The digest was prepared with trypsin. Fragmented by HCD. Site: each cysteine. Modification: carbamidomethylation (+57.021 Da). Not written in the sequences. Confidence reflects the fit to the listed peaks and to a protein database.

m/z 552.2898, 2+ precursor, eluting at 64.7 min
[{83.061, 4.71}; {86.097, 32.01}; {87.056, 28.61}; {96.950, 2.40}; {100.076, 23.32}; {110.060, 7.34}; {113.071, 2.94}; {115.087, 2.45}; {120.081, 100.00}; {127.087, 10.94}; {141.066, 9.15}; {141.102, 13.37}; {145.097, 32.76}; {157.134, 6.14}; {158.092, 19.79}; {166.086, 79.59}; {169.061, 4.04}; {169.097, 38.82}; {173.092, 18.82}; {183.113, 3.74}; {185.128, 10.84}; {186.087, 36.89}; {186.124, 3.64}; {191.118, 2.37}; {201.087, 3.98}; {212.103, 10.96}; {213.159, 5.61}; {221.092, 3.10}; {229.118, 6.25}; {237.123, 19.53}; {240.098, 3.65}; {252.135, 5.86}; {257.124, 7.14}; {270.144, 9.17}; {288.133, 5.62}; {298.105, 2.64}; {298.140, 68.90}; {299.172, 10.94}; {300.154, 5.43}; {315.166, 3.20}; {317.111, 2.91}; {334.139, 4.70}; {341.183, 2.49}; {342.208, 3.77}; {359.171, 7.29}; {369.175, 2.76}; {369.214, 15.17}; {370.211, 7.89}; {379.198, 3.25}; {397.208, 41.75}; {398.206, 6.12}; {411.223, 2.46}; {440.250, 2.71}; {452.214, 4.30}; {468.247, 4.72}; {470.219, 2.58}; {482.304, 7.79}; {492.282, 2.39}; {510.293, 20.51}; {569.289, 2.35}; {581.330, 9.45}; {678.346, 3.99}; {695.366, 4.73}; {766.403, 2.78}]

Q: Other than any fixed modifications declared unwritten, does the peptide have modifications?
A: None to report.

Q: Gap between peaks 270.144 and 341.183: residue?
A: Here the gap is 71.039, a match for alanine (A) with its residue mass of 71.037.

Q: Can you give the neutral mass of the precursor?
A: The neutral mass is 1102.565 Da, from (m/z − 1.00728) × 2.

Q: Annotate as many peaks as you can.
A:
* 86.097 = Imm-L/I
* 87.056 = Imm-N
* 120.081 = Imm-F
* 145.097 = a2
* 166.086 = y1
* 173.092 = b2
* 237.123 = y2
* 252.135 = b3-H2O
* 257.124 = internal ANA
* 270.144 = b3
* 298.140 = internal PAE
* 299.172 = internal LAN
* 300.154 = internal AEV
* 334.139 = y3-NH3
* 341.183 = b4
* 370.211 = internal LANA
* 397.208 = internal PAEV
* 452.214 = b5-H2O
* 510.293 = internal PAEVL
* 569.289 = b6
* 581.330 = internal PAEVLA

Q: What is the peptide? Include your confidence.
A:
1. ATPAEVLANAF, probability 0.99

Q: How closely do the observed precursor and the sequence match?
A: The m/z should be 552.2902 in theory, so the error is -0.7 ppm.

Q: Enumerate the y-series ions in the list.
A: y1 and y2.

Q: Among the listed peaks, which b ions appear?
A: b2, b3, b4 and b6.